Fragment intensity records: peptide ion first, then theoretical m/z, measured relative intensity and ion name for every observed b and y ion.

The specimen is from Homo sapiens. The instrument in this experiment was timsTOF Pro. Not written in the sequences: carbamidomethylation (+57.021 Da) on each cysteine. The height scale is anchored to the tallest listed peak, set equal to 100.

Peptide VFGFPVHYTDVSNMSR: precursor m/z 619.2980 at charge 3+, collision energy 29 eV
247.14 , 31 b2
304.17 , 16 b3
393.19 , 44 y3
451.23 , 13 b4
507.23 , 37 y4
548.29 , 12 b5
594.27 , 47 y5
605.27 , 54 y10++
693.33 , 31 y6
703.33 , 50 y12++
776.86 , 17 y13++
784.41 , 31 b7
805.38 , 100 y14++
808.36 , 22 y7
878.91 , 92 y15++
909.41 , 41 y8
1072.47 , 26 y9
1209.53 , 25 y10

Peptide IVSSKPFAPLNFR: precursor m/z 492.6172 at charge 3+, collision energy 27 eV
322.19 , 43 y2
323.69 , 70 y5++
432.74 , 84 y7++
436.23 , 100 y3
481.27 , 94 y8++
545.31 , 69 y9++
549.31 , 64 y4
612.37 , 52 b6
632.35 , 59 y11++
646.37 , 83 y5
651.37 , 22 b12++
681.88 , 81 y12++
717.40 , 35 y6
759.44 , 54 b7
830.48 , 35 b8
864.47 , 45 y7
961.53 , 68 y8

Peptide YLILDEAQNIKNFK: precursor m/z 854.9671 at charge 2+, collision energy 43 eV
277.15 , 80 b2
294.18 , 44 y2
390.24 , 91 b3
408.22 , 77 y3
503.32 , 100 b4
536.32 , 66 y4
618.35 , 41 b5
649.40 , 76 y5
747.39 , 73 b6
763.45 , 54 y6
891.50 , 29 y7
946.49 , 43 b8
962.54 , 21 y8
1091.58 , 49 y9
1173.61 , 41 b10
1206.61 , 31 y10
1301.71 , 79 b11
1319.70 , 61 y11
1432.78 , 22 y12

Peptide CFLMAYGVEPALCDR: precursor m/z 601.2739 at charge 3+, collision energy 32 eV
308.11 , 75 b2
421.19 , 59 b3
450.18 , 73 y3
552.23 , 90 b4
563.26 , 58 y4
623.27 , 46 b5
634.30 , 94 y5
731.35 , 100 y6
843.35 , 39 b7
860.39 , 56 y7

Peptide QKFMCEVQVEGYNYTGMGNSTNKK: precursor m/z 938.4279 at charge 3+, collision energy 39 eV
468.73 , 100 y9++
490.30 , 91 y4
575.77 , 99 b9++
577.33 , 53 y5
691.37 , 52 y6
695.30 , 86 b5
748.39 , 94 y7
767.85 , 99 y14++
807.36 , 91 b13++
824.34 , 85 b6
888.89 , 62 b14++
923.41 , 11 b7
936.46 , 54 y9
939.41 , 86 b15++
945.94 , 98 y17++
995.47 , 74 y18++
1033.44 , 54 b17++
1037.50 , 52 y10
1051.47 , 29 b8
1279.06 , 87 y22++
1279.58 , 74 b10
1314.61 , 24 y12

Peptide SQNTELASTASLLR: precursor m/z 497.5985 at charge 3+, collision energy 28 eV
401.29 , 55 y3
559.36 , 58 y5
560.23 , 86 b5
638.35 , 100 y12++
660.40 , 74 y6
747.44 , 73 y7
818.47 , 55 y8
931.56 , 39 y9

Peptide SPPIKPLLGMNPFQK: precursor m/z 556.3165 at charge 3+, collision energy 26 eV
275.17 , 89 y2
422.24 , 52 y3
517.81 , 85 b10++
519.29 , 93 y4
572.81 , 97 y10++
620.38 , 40 b6
633.34 , 59 y5
636.86 , 61 y11++
733.46 , 100 b7
741.93 , 85 y13++
764.38 , 76 y6
790.46 , 83 y14++
821.40 , 53 y7
903.57 , 55 b9
934.48 , 48 y8
1047.57 , 16 y9
1144.62 , 48 y10
1148.65 , 85 b11

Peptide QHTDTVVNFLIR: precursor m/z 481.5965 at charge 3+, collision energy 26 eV
288.20 , 26 y2
367.17 , 24 b3
401.29 , 44 y3
482.20 , 22 b4
548.36 , 29 y4
583.25 , 39 b5
662.40 , 100 y5
682.32 , 8 b6
761.47 , 44 y6
895.43 , 3 b8
1042.50 , 6 b9

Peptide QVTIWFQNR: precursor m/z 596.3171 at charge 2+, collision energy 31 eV
289.16 , 26 y2
329.18 , 33 b3
417.22 , 42 y3
564.29 , 100 y4
628.35 , 22 b5
750.37 , 96 y5
863.45 , 27 y6
964.50 , 54 y7
1063.57 , 16 y8

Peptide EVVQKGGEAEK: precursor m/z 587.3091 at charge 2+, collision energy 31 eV
347.19 , 53 y3
533.26 , 47 y5
718.37 , 100 y7
827.43 , 90 b8
846.43 , 97 y8
898.46 , 59 b9
945.50 , 32 y9